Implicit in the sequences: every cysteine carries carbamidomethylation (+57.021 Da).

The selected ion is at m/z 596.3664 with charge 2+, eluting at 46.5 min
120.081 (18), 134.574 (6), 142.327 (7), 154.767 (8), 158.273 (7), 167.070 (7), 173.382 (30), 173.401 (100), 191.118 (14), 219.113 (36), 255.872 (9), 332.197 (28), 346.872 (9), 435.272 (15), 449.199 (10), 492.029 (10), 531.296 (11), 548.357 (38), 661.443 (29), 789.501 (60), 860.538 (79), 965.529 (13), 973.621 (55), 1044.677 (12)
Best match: FALAQILFLR
Certainty: very strong
Lower-ranked matches: none found
Modifications: none; Elemental formula: C59H94N14O12; Intensity explained: 63%; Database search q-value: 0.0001; Precursor neutral mass: 1190.718 Da; Stretches of unproven order: F1-A2, F8-R10
Identified fragments: 120.081 -> immonium F, 191.118 -> a2, 219.113 -> b2, 332.197 -> b3, 435.272 -> y3, 531.296 -> b5, 548.357 -> y4, 661.443 -> y5, 789.501 -> y6, 860.538 -> y7, 973.621 -> y8

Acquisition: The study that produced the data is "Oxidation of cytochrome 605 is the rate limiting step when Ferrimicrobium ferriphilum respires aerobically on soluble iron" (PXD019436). Biological source: Ferrimicrobium acidiphilum DSM 19497. The proteins underwent trypsin digestion. Which instrument and fragmentation? Orbitrap Fusion and HCD.